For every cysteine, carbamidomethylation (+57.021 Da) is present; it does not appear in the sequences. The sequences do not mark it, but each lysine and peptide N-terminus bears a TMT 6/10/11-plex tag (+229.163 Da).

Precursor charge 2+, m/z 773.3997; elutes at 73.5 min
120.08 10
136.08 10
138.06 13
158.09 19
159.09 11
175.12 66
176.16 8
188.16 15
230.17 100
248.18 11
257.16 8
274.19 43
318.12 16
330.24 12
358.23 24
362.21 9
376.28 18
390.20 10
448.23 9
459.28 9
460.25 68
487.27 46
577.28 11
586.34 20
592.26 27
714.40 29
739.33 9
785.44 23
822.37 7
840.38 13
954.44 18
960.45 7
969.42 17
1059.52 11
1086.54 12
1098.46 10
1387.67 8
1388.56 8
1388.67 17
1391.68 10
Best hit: QEVQAWDGEVR - almost certain, 99%
Modifications: only the fixed ones
Formula: C64[13C]4H105N18[15N]O22
Monoisotopic mass: 1544.7786 Da
Precursor error: +4.0 ppm
Backbone bonds with an ion: 8 of 10
Protein: Ubiquitin carboxyl-terminal hydrolase 5 (Usp5, P56399)
Protein's organism: Mus musculus
Neutral mass: 1544.785 Da
Peak assignments:
mz,ion
175.12,y1 +R
274.19,y2 +V
460.25,y4 +GE
960.45,y8
1059.52,y9 +V
358.23,b1 +Q
487.27,b2 +E
586.34,b3 +V
714.40,b4 +Q
785.44,b5 +A
1086.54,b7 +WD
158.09,y1-NH3
257.16,y2-NH3
330.24,a1
459.28,a2
159.09,imm W
230.17,tag ion
Apparently also in the isolation window: CSDFTEEICR [z=2] - y3 448.23, y4 577.28, b3 592.26, b4 739.33, b5 840.38, y7 954.44, b6 969.42, b7 1098.46

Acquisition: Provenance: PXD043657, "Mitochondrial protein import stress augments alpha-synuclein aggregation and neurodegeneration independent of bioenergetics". The sample was taken from Mus musculus. Conditions of this sample: material: spinal cord, Triton X-100 insoluble fraction; extract: 0.5% Triton X-100 insoluble fraction. Protein digestion was performed with trypsin. The instrument used was Orbitrap Fusion Lumos.